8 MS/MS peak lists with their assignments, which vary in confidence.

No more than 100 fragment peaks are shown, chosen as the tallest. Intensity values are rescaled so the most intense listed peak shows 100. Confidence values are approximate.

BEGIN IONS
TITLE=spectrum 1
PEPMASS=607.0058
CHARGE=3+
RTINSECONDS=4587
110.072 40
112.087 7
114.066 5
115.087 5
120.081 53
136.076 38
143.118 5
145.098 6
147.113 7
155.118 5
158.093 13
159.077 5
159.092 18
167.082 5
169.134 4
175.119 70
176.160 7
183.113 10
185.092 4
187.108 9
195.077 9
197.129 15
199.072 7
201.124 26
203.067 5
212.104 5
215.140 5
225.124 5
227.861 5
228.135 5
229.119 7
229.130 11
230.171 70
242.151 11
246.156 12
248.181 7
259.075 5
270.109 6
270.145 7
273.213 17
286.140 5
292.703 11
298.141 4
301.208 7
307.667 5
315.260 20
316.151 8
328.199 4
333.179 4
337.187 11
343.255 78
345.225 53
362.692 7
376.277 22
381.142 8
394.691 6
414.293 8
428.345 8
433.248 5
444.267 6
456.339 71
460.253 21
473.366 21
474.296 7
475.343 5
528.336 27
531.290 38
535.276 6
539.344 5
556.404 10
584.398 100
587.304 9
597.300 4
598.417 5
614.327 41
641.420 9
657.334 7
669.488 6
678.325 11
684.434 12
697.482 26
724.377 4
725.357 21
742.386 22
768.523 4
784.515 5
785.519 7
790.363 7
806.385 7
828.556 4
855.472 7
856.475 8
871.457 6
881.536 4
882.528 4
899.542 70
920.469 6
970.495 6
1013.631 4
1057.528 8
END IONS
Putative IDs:
1) [TMT6plex]-LLQLSDLQM[Oxidation]ADVAR isolated at M+1: 0.99
Protein: U5 small nuclear ribonucleoprotein 200 kDa helicase (Brr2, Q9VUV9)
Location: 2000-2013
Neutral mass: 1817.996 Da (M+1 peak)
Ions assigned: [(175.12, "y1"), (246.16, "y2"), (345.23, "y3"), (460.25, "y4"), (531.29, "y5"), (678.33, "y6"), (806.39, "y7"), (343.26, "b1"), (456.34, "b2"), (584.40, "b3"), (697.48, "b4"), (784.52, "b5"), (899.54, "b6"), (158.09, "y1-NH3"), (229.13, "y2-NH3"), (328.20, "y3-NH3"), (614.33, "y6-CH4SO"), (742.39, "y7-CH4SO"), (394.69, "y7-H2O^2"), (855.47, "y8-CH4SO"), (970.50, "y9-CH4SO"), (1057.53, "y10-CH4SO"), (881.54, "b6-H2O"), (315.26, "a1"), (428.35, "a2"), (556.40, "a3"), (669.49, "a4"), (183.11, "int. LS-H2O"), (201.12, "int. LS"), (203.07, "int. SD"), (229.12, "int. DL"), (242.15, "int. LQ"), (286.14, "int. ADV"), (298.14, "int. LSD-H2O"), (316.15, "int. LSD"), (112.09, "imm R-NH3"), (230.17, "cleaved tag"), (785.52, "b5 isotope"), (856.48, "y8-CH4SO isotope")]

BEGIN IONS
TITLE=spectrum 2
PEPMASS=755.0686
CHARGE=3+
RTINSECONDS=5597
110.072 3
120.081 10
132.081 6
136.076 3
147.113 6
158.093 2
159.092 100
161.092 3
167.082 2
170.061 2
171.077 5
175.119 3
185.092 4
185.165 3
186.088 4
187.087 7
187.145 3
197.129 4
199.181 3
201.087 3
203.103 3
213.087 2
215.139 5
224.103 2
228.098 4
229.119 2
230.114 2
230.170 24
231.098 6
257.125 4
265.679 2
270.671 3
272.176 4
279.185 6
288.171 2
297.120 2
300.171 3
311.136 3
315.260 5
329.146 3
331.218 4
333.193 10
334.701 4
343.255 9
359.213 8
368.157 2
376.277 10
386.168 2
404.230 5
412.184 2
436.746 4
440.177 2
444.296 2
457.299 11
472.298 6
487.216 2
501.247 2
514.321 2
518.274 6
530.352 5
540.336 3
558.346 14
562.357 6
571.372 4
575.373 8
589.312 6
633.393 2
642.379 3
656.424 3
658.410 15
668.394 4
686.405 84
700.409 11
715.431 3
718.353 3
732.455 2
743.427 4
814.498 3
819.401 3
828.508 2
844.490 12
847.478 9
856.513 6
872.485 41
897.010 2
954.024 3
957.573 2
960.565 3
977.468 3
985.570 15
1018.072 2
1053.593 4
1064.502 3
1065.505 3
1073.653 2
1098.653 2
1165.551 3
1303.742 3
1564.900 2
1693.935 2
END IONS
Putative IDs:
1) [TMT6plex]-ELMQILSQDRTTHFGTR isolated at M+1: 0.65
Neutral mass: 2262.184 Da (M+1 peak)
Ions assigned: [(175.12, "y1"), (333.19, "y3"), (718.35, "y6"), (819.40, "y7"), (359.21, "b1"), (472.30, "b2"), (844.49, "b5"), (957.57, "b6"), (158.09, "y1-NH3"), (331.22, "a1"), (444.30, "a2"), (110.07, "imm H"), (120.08, "imm F"), (230.17, "cleaved tag")]

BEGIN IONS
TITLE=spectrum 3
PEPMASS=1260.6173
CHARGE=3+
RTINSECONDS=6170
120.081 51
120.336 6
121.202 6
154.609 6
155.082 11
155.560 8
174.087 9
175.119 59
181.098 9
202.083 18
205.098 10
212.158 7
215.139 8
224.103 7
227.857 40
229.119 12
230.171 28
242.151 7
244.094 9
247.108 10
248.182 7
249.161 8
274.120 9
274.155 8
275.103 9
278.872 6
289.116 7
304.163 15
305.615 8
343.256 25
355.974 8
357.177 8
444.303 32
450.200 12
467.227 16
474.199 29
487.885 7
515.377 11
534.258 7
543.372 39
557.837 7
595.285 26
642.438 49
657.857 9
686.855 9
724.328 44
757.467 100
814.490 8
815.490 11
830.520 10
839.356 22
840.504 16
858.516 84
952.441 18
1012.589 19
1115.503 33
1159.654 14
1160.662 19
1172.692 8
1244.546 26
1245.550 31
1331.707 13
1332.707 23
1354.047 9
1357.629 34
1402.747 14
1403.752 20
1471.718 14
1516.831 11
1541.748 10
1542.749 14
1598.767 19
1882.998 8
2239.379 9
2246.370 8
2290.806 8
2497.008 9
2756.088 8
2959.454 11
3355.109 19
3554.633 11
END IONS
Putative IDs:
1) [TMT6plex]-LTVVDTPGFGDAIDNSNSFGAILEYIDEQYER isolated at M+2: 0.95
Protein: Septin-1 (Septin1, P42207)
Location: 95-126
Neutral mass: 3778.830 Da (M+2 peak)
Ions assigned: [(175.12, "y1"), (304.16, "y2"), (467.23, "y3"), (595.29, "y4"), (724.33, "y5"), (839.36, "y6"), (952.44, "y7"), (1115.50, "y8"), (1244.55, "y9"), (1357.63, "y10"), (1541.75, "y12"), (1598.77, "y13"), (343.26, "b1"), (444.30, "b2"), (543.37, "b3"), (642.44, "b4"), (757.47, "b5"), (858.52, "b6"), (1012.59, "b8"), (1159.65, "b9"), (1331.71, "b11"), (1402.75, "b12"), (450.20, "y3-NH3"), (840.50, "b6-H2O"), (515.38, "a3"), (830.52, "a6"), (155.08, "int. PG"), (174.09, "int. NS-CO"), (202.08, "int. NS"), (205.10, "int. GF"), (229.12, "int. ID"), (242.15, "int. GAI"), (244.09, "int. GDA"), (289.12, "int. SNS"), (357.18, "int. GDAI"), (474.20, "int. PGFGD"), (120.08, "imm F"), (230.17, "cleaved tag"), (1160.66, "b9 isotope"), (1245.55, "y9 isotope"), (1332.71, "b11 isotope"), (1403.75, "b12 isotope"), (1542.75, "y12 isotope")]

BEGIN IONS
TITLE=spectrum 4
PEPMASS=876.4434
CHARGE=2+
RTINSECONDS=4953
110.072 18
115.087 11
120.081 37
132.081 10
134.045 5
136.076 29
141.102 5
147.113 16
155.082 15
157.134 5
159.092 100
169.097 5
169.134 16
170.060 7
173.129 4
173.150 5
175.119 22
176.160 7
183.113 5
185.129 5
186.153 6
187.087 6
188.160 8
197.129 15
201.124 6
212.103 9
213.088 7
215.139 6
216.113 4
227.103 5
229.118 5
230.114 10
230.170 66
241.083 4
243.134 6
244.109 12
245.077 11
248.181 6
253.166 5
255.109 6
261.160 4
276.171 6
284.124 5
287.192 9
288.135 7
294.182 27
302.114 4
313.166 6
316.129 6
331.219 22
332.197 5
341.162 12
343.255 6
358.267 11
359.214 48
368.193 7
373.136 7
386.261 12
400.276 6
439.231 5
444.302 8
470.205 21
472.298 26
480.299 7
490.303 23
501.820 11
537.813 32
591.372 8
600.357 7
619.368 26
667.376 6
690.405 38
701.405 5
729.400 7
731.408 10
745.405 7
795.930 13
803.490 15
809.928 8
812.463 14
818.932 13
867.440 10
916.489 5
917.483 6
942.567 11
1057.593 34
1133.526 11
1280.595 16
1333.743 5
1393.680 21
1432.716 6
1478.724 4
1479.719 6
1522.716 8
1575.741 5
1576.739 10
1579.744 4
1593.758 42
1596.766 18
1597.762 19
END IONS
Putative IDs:
1) [TMT6plex]-ELFALRDWTQED: 0.99
Protein: Succinate--CoA ligase [ADP-forming] subunit beta, mitochondrial (ScsbetaA, Q95U38)
Location: 273-284
Neutral mass: 1750.872 Da
Ions assigned: [(134.05, "y1"), (1133.53, "y9"), (1280.60, "y10"), (1393.68, "y11"), (359.21, "b1"), (472.30, "b2"), (619.37, "b3"), (690.41, "b4"), (803.49, "b5"), (480.30, "b6^2"), (537.81, "b7^2"), (745.41, "b10^2"), (809.93, "b11^2"), (245.08, "y2-H2O"), (373.14, "y3-H2O"), (942.57, "b6-NH3"), (1057.59, "b7-NH3"), (331.22, "a1"), (444.30, "a2"), (591.37, "a3"), (867.44, "precursor-H2O^2"), (332.20, "int. LFA"), (120.08, "imm F"), (159.09, "imm W"), (230.17, "cleaved tag")]

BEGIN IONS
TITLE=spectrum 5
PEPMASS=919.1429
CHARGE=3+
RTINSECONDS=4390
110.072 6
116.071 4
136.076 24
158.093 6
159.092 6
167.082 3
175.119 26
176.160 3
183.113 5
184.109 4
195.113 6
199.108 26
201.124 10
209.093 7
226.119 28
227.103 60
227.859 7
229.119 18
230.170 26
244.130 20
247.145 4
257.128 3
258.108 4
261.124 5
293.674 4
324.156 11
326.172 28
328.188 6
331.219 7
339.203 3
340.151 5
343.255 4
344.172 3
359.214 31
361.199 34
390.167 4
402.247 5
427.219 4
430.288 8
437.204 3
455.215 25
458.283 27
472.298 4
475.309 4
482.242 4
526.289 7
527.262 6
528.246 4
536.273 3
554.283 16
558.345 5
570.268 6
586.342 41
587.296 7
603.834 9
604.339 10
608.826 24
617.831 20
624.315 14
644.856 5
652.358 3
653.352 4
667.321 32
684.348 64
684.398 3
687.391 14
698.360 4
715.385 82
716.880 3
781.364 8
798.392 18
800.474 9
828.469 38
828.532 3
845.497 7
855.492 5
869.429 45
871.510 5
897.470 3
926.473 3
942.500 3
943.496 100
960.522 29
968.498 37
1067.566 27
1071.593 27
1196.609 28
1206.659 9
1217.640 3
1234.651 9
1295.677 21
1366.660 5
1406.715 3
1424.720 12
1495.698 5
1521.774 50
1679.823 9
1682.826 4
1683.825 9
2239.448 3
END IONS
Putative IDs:
1) EVQELDK[TMT6plex]YPEVEVVANPPEWR: 0.98
Protein: Large ribosomal subunit protein mL49 (mRpL49, Q9VYI3)
Location: 39-59
Neutral mass: 2754.407 Da
Ions assigned: [(175.12, "y1"), (361.20, "y2"), (587.30, "y4"), (684.35, "y5"), (798.39, "y6"), (869.43, "y7"), (968.50, "y8"), (1067.57, "y9"), (1196.61, "y10"), (1295.68, "y11"), (1424.72, "y12"), (1521.77, "y13"), (229.12, "b2"), (1071.59, "b7"), (1234.65, "b8"), (617.83, "b8^2"), (158.09, "y1-NH3"), (344.17, "y2-NH3"), (570.27, "y4-NH3"), (667.32, "y5-NH3"), (781.36, "y6-NH3"), (1406.72, "y12-H2O"), (340.15, "b3-NH3"), (608.83, "b8-H2O^2"), (201.12, "a2"), (1206.66, "a8"), (324.16, "int. PPE"), (326.17, "int. PEV"), (328.19, "int. VEV"), (390.17, "int. YPE"), (455.22, "int. PEVE"), (554.28, "int. PEVEV"), (653.35, "int. PEVEVV"), (136.08, "imm Y"), (159.09, "imm W"), (230.17, "cleaved tag")]

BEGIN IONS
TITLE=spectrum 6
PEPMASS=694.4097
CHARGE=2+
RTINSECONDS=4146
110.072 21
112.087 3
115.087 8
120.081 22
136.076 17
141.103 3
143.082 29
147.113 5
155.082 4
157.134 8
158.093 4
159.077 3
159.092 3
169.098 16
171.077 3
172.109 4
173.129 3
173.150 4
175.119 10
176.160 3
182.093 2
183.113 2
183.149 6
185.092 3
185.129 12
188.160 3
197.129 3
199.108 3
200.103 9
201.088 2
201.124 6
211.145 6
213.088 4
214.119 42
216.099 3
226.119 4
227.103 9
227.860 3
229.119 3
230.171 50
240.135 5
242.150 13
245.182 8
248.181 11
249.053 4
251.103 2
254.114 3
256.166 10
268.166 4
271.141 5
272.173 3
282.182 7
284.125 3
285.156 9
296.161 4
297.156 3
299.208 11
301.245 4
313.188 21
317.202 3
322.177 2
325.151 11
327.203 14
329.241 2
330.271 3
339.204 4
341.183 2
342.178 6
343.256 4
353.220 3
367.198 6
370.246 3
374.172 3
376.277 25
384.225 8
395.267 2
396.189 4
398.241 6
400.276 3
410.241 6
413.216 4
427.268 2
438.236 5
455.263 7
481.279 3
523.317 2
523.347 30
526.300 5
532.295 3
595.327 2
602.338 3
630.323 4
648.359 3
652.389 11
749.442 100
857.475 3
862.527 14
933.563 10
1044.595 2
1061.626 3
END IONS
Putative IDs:
1) AAALQALPEFK[TMT6plex]: 0.99
Protein: Small ribosomal subunit protein mS39 (Ptcd3, A1Z9A8)
Location: 322-332
Neutral mass: 1386.805 Da
Ions assigned: [(376.28, "y1"), (523.35, "y2"), (652.39, "y3"), (749.44, "y4"), (862.53, "y5"), (933.56, "y6"), (1061.63, "y7"), (143.08, "b2"), (214.12, "b3"), (327.20, "b4"), (455.26, "b5"), (526.30, "b6"), (1044.60, "y7-NH3"), (438.24, "b5-NH3"), (115.09, "a2"), (299.21, "a4"), (427.27, "a5"), (157.13, "int. AL-CO"), (172.11, "int. QA-CO"), (183.15, "int. LP-CO"), (185.13, "int. AL"), (199.11, "int. PE-CO"), (200.10, "int. QA"), (211.15, "int. LP"), (227.10, "int. PE"), (242.15, "int. LQ"), (256.17, "int. AAL"), (282.18, "int. ALP"), (313.19, "int. ALQ"), (374.17, "int. PEF"), (384.23, "int. AALQ"), (410.24, "int. QALP"), (120.08, "imm F"), (230.17, "cleaved tag")]

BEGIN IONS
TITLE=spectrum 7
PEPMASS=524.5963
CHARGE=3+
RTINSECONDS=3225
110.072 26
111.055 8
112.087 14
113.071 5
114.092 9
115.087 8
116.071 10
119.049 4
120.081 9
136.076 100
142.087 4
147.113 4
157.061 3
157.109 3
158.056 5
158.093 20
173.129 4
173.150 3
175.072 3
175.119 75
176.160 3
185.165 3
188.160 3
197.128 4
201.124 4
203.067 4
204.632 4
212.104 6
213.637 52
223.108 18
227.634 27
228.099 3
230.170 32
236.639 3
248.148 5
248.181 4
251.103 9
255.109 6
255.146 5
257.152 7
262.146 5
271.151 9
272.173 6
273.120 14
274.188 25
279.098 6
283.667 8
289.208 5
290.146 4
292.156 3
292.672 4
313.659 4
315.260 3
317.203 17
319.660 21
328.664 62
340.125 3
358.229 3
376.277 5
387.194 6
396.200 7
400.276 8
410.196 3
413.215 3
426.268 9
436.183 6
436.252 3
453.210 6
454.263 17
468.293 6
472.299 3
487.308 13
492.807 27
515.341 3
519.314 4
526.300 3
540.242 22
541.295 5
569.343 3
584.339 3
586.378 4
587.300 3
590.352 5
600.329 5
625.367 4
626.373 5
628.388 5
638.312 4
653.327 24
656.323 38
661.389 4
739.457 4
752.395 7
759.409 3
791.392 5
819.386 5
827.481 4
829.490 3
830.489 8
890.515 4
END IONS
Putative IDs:
1) [TMT6plex]-SHSDYVLSYDR isolated at M+1: 0.99
Protein: Endonuclease (EndoG, Q7JXB9)
Location: 89-99
Neutral mass: 1570.767 Da (M+1 peak)
Ions assigned: [(175.12, "y1"), (290.15, "y2"), (453.21, "y3"), (540.24, "y4"), (653.33, "y5"), (752.40, "y6"), (317.20, "b1"), (454.26, "b2"), (227.63, "b2^2"), (541.30, "b3"), (271.15, "b3^2"), (656.32, "b4"), (328.66, "b4^2"), (819.39, "b5"), (410.20, "b5^2"), (157.11, "y1-H2O"), (158.09, "y1-NH3"), (273.12, "y2-NH3"), (436.18, "y3-NH3"), (436.25, "b2-H2O"), (262.15, "b3-H2O^2"), (638.31, "b4-H2O"), (319.66, "b4-H2O^2"), (289.21, "a1"), (426.27, "a2"), (791.39, "a5"), (173.13, "int. LS-CO"), (175.07, "int. SD-CO"), (201.12, "int. LS"), (203.07, "int. SD"), (223.11, "int. SY-CO"), (251.10, "int. SY"), (279.10, "int. DY"), (340.13, "int. HSD"), (110.07, "imm H"), (112.09, "imm R-NH3"), (136.08, "imm Y"), (230.17, "cleaved tag")]

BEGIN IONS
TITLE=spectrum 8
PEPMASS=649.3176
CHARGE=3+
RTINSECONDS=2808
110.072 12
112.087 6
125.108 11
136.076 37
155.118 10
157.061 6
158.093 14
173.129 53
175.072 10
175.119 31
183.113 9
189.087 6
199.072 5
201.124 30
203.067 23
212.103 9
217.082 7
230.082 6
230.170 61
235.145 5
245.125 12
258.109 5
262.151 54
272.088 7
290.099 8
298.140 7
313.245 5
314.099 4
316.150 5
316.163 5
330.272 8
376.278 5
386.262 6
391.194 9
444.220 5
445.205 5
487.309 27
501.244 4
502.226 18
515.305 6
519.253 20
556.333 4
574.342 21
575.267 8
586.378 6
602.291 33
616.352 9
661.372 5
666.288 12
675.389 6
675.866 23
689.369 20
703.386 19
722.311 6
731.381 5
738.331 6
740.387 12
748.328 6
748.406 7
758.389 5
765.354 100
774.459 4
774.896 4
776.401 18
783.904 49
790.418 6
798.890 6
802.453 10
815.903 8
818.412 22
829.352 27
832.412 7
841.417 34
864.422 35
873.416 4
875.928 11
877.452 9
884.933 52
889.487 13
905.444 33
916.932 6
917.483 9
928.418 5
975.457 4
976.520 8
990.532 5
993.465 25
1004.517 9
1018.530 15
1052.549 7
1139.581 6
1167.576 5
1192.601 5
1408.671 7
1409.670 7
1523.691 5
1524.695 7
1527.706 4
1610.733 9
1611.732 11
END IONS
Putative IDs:
1) LSDSEK[TMT6plex]EVYM[Oxidation]QESR: 0.99
Protein: Mitochondrial transcription factor A, isoform B (TFAM, Q86BR8)
Location: 223-236
Neutral mass: 1944.931 Da
Ions assigned: [(175.12, "y1"), (262.15, "y2"), (391.19, "y3"), (519.25, "y4"), (666.29, "y5"), (829.35, "y6"), (928.42, "y7"), (815.90, "y11^2"), (873.42, "y12^2"), (916.93, "y13^2"), (201.12, "b2"), (316.15, "b3"), (889.49, "b6"), (1018.53, "b7"), (158.09, "y1-NH3"), (245.13, "y2-NH3"), (501.24, "y4-H2O"), (502.23, "y4-NH3"), (602.29, "y5-CH4SO"), (765.35, "y6-CH4SO"), (864.42, "y7-CH4SO"), (993.47, "y8-CH4SO"), (783.90, "y11-CH4SO^2"), (841.42, "y12-CH4SO^2"), (884.93, "y13-CH4SO^2"), (183.11, "b2-H2O"), (298.14, "b3-H2O"), (173.13, "a2"), (990.53, "a7"), (272.09, "int. SDS-H2O"), (290.10, "int. SDS"), (556.33, "int. SEK[TMT6plex]-H2O"), (574.34, "int. SEK[TMT6plex]"), (586.38, "int. K[TMT6plex]EV"), (616.35, "int. EK[TMT6plex]E"), (689.37, "int. DSEK[TMT6plex]"), (703.39, "int. SEK[TMT6plex]E"), (112.09, "imm R-NH3"), (136.08, "imm Y"), (230.17, "cleaved tag")]

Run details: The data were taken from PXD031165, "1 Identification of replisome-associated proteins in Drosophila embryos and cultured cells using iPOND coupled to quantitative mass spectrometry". Species of origin: Drosophila melanogaster. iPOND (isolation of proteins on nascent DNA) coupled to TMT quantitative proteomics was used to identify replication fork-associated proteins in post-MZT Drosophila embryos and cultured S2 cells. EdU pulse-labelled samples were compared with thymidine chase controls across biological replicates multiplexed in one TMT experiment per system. EdU pulse (about 10 min) or thymidine chase (30 min), formaldehyde fixation, click biotinylation, streptavidin capture; trypsin digestion, TMT10plex labelling, MudPIT LC-MS/MS on Exploris 480 (embryos) or Q Exactive HF (S2 cells), Proteome Discoverer search results. Conditions of this sample: extract: iPOND streptavidin pull-down of EdU-labelled nascent chromatin; multiplexed conditions: EdU pulse and thymidine chase replicates. The proteins underwent trypsin digestion. Peptides were fragmented with HCD.